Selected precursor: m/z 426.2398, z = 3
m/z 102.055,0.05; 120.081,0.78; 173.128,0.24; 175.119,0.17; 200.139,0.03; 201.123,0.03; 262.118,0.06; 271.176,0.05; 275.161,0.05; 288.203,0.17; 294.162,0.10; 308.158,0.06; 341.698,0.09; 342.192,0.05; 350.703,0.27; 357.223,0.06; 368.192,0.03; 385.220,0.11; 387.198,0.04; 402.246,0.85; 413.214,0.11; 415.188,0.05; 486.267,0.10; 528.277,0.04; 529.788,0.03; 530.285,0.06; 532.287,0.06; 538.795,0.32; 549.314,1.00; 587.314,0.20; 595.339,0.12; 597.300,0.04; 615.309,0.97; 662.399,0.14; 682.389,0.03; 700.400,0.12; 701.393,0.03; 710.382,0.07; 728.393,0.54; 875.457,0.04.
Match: SLREELFNLR
Assignment confidence: firm, 99%
Not ruled out: -
Chemical formula: C56H93N17O17; Explained intensity: 89%; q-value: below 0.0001; Taxon: Akkermansia muciniphila; Residues the ladder does not order: none
Fragment ions: 102.055: immonium E, 120.081: immonium F, 173.128: a2, 175.119: y1, 201.123: b2, 262.118: int. FN, 271.176: y2-NH3, 275.161: y4^2+, 288.203: y2, 308.158: b5^2+, 357.223: b3, 385.220: y3-NH3, 402.246: y3, 486.267: b4, 528.277: int. LREE, 529.788: y8-H2O^2+, 530.285: y8-NH3^2+, 532.287: y4-NH3, 538.795: y8^2+, 549.314: y4, 587.314: a5, 595.339: y9^2+, 597.300: b5-H2O, 615.309: b5, 662.399: y5, 700.400: a6, 710.382: b6-H2O, 728.393: b6, 875.457: b7

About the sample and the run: The sample originates from Akkermansia muciniphila ATCC BAA-835. Sample conditions: strain: MucT (ATCC BAA-835); material: cells; medium: basal medium; treatment: vehicle control; time: 12 h. Proteins were digested with trypsin. Spectra were recorded on Orbitrap Exploris 480 using HCD fragmentation.